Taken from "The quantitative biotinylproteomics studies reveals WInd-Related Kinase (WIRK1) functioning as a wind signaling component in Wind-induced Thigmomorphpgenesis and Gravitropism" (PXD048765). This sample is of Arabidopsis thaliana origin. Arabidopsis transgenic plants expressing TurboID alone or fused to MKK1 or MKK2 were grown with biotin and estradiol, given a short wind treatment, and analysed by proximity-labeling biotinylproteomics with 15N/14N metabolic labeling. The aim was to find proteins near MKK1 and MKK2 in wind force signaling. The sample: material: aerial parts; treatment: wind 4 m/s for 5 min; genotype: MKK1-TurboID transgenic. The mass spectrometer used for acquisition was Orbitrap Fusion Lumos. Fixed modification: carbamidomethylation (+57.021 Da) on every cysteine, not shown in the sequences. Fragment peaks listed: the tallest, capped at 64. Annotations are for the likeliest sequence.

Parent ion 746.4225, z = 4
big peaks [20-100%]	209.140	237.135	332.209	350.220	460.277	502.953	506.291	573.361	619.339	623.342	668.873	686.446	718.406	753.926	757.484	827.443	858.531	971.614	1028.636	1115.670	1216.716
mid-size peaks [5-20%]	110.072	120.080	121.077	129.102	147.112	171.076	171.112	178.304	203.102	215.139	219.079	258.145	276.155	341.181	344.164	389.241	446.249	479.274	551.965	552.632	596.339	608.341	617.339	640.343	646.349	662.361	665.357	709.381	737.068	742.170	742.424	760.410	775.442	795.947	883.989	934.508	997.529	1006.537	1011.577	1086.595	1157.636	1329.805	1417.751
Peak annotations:
| m/z | ion |
|---|---|
| 147.112 | y1 +K |
| 276.155 | y2 +E |
| 389.241 | y3 +L |
| 460.277 | y4 +A |
| 573.361 | y5 +I |
| 686.446 | y6 +L |
| 757.484 | y7 +A |
| 858.531 | y8 +T |
| 971.614 | y9 +L |
| 1028.636 | y10 +G |
| 1115.670 | y11 +S |
| 1216.716 | y12 +T |
| 1329.805 | y13 +L |
| 237.135 | b2 +HV |
| 350.220 | b3 +L |
| 1011.577 | b9 |
| 506.291 | b9 2+ |
| 619.339 | b11 2+ +PE |
| 668.873 | b12 2+ +V |
| 446.249 | b12 3+ |
| 718.406 | b13 2+ +V |
| 479.274 | b13 3+ |
| 753.926 | b14 2+ +A |
| 502.953 | b14 3+ |
| 827.443 | b15 2+ +M(ox) |
| 551.965 | b15 3+ |
| 883.989 | b16 2+ +L |
| 934.508 | b17 2+ +T |
| 623.342 | b17 3+ |
| 1006.537 | b19 2+ +SG |
| 129.102 | y1-H2O |
| 258.145 | y2-H2O |
| 332.209 | b3-H2O |
| 997.529 | b19-H2O 2+ |
| 209.140 | a2 |
| 742.170 | parent-NH3 4+ |
| 171.112 | int(VA) |
| 215.139 | int(LT) |
| 219.079 | int(AM(ox)) |
| 662.361 | int(PVPRPD) |
| 110.072 | imm H |
| 742.424 | parent-NH3 4+ M+1 |
Match: HVLPVPRPDPEVVAM(ox)LTSGLTALIALEK (firm, 99%)
Modified residues: oxidation on M15; Elemental formula: C135H228N34O39S; Calculated mass: 2981.6624 Da; Intensity explained: 87%; Bonds covered: 20 of 27; Precursor neutral mass: 2981.661 Da; Stretches of unproven order: H1-V2, P4-D9, P10-E11